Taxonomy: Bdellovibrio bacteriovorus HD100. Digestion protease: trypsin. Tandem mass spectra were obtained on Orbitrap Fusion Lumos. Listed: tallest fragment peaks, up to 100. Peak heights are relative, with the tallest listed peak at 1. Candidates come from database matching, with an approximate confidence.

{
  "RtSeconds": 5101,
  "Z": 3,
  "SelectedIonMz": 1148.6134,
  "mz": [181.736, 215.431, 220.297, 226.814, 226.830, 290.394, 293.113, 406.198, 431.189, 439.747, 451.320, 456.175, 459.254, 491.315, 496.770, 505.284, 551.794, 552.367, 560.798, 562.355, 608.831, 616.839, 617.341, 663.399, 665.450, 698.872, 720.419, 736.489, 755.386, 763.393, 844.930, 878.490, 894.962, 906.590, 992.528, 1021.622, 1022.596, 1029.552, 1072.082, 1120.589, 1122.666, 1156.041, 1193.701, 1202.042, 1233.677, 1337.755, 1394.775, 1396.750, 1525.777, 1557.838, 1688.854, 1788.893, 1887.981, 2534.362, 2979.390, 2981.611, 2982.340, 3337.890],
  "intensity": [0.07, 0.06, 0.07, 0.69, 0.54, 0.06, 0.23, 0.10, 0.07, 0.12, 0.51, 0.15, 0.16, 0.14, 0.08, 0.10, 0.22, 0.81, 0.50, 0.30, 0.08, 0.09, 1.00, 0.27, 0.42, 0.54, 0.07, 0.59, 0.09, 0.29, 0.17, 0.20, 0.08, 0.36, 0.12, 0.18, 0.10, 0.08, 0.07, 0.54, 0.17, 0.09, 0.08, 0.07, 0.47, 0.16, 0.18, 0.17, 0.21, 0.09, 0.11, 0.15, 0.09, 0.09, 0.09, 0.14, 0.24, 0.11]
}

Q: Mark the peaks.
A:
  451.32 y1
  552.37 y2
  665.45 y3
  736.49 y4
  906.59 y6
  1021.62 y7
  1122.67 y8
  1193.70 y9
  1337.76 y11
  1394.78 y12
  1557.84 y13
  491.32 b2
  562.36 b3
  663.40 b4
  720.42 b5
  878.49 b7
  992.53 b9
  1120.59 b10
  1233.68 b11
  1396.75 b12
  1525.78 b13
  1688.85 b14
  293.11 int(YE)
  406.20 int(IYE)
  456.18 int(YEY)

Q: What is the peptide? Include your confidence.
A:
- (tmtpro)-SVATGGTGGQIYEYVVYGGSATDGLALTK(tmtpro): 99%

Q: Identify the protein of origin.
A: Cytochrome c domain-containing protein (Bd2528, Q6MK82), residues 204 to 232.

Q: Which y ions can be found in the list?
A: y1, y2, y3, y4, y6, y7, y8, y9, y11, y12 and y13.

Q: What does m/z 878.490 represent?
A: Peak m/z 878.490 -> b7: the first 7 residues (SVATGGT), charge 1+.

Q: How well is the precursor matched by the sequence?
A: Using the theoretical m/z of 1148.6112, one obtains an error of +1.9 ppm.